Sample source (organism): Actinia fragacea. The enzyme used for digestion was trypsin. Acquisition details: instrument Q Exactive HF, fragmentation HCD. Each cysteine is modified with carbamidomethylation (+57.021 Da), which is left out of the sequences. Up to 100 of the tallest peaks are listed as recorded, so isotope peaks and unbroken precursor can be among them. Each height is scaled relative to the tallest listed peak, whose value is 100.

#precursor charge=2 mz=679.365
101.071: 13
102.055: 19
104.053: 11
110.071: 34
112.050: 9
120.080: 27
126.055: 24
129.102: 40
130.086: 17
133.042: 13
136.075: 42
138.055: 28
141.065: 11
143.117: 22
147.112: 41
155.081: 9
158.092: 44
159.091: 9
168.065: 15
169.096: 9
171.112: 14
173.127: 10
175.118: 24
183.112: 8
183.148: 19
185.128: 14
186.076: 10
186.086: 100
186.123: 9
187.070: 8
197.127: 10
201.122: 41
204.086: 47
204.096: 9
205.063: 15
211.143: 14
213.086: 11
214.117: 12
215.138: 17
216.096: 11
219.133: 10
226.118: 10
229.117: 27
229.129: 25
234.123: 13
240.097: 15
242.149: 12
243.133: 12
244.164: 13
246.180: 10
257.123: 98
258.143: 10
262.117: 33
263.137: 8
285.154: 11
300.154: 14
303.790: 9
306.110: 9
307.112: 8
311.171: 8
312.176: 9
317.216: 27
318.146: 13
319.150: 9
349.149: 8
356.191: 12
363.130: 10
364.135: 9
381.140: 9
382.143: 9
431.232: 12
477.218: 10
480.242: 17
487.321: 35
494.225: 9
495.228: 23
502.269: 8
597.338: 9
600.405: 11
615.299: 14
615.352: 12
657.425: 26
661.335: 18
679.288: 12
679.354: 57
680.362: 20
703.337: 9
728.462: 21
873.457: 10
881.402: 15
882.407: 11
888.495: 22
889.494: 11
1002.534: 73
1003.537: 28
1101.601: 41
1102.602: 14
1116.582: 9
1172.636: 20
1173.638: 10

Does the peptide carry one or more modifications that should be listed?
No, there is none to report.

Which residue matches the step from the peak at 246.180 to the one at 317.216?
The difference is 71.036, which corresponds to alanine (A), residue mass 71.037.

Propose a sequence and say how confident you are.
NAAVNCAGIGIAVK (confidence 99%)

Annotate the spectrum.
y1 147.112
y2 246.180
y3 317.216
y5 487.321
y6 600.405
y7 657.425
y8 728.462
y9 888.495
y10 1002.534
y11 1101.601
y12 1172.636
b2 186.086
b3 257.123
b4 356.191
y1-H2O 129.102
y1-NH3 130.086
b3-NH3 240.097
a2 158.092
a3 229.129
internal AAV 242.149
internal AVN 285.154
C(cam) immonium 133.042
y9 iso1 889.494
y10 iso1 1003.537
y11 iso1 1102.602
y12 iso1 1173.638

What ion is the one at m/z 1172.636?
Assignment for m/z 1172.636: y12, i.e. the last 12 residues (AVNCAGIGIAVK), charge 1+.

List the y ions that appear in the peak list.
y1, y2, y3, y5, y6, y7, y8, y9, y10, y11 and y12.